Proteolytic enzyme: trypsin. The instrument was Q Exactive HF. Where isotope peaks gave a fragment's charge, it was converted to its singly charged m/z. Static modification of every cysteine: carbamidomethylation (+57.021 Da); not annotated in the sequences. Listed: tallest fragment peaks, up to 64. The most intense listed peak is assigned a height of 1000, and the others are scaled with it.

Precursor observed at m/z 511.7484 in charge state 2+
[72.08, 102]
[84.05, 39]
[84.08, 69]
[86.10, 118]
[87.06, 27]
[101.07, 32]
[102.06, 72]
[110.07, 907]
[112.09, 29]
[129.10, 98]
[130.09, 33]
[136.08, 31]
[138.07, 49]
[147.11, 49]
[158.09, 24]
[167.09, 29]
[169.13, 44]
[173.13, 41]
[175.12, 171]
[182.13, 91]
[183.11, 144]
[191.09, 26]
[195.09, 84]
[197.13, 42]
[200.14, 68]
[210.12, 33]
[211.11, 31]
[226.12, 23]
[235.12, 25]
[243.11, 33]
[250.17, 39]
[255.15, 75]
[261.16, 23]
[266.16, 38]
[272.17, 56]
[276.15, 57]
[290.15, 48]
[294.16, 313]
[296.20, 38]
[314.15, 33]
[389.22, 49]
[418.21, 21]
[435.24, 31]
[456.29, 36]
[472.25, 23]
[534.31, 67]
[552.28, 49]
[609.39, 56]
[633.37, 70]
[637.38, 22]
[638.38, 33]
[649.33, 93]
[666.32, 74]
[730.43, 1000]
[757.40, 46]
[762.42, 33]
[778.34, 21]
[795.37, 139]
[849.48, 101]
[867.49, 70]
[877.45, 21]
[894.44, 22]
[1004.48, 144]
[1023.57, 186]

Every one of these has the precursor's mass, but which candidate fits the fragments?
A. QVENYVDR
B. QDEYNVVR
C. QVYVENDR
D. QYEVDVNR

A = QVENYVDR.

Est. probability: 0.99
Peak annotations: 175.12 [y1], 795.37 [y6], 72.08 [imm V], 666.32 [y5], 102.06 [imm E], 200.14 [a2], 389.22 [y3], 552.28 [y4], 290.15 [y2], 84.05 [imm E-H2O], 210.12 [b2-H2O], 101.07 [a1], 211.11 [b2-NH3], 136.08 [imm Y], 112.09 [imm R-NH3], 87.06 [imm N], 158.09 [y1-NH3], 894.44 [y7], 778.34 [y6-NH3]